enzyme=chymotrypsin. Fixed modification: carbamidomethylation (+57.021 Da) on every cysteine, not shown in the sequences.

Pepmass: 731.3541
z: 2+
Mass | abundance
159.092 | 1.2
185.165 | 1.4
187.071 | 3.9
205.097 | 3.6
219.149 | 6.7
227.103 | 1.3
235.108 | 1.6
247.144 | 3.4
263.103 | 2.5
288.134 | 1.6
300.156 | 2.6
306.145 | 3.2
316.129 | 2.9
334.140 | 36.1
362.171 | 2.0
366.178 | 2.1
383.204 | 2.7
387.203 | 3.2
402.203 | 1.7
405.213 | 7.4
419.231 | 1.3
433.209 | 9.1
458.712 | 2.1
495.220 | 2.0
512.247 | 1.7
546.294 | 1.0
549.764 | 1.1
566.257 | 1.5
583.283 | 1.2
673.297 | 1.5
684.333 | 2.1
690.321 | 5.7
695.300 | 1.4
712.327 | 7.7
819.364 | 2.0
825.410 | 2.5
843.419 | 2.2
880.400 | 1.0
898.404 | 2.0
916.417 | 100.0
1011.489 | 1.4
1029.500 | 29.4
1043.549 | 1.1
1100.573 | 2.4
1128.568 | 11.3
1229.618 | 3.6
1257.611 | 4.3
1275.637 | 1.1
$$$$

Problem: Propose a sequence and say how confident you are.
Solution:
* ADFVIPEREAEW (prob. 99%)

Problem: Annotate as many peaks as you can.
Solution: [(159.092, "Imm-W"), (187.071, "b2"), (205.097, "y1"), (219.149, "internal FV-CO"), (227.103, "internal PE"), (235.108, "internal DF-CO"), (247.144, "internal FV"), (263.103, "internal DF"), (306.145, "a3"), (316.129, "b3-H2O"), (334.140, "b3"), (362.171, "internal DFV"), (383.204, "internal PER"), (405.213, "a4"), (433.209, "b4"), (458.712, "y7++"), (512.247, "internal PERE"), (546.294, "b5"), (583.283, "internal PEREA"), (673.297, "y5-NH3"), (690.321, "y5"), (712.327, "internal PEREAE"), (819.364, "y6"), (898.404, "y7-H2O"), (916.417, "y7"), (1011.489, "y8-H2O"), (1029.500, "y8"), (1100.573, "a10"), (1128.568, "b10"), (1229.618, "a11"), (1257.611, "b11"), (1275.637, "y10")]

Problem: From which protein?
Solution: Large ribosomal subunit protein bL28m (mrpl-28, O76606), residues 218 to 229.

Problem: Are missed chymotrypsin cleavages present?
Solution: 1, on the C-terminal side of F3.

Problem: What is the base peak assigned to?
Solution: The peak at m/z 916.417 is y7: the last 7 residues (PEREAEW), charge 1+.

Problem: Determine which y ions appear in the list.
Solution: y1, y5, y6, y7, y8 and y10.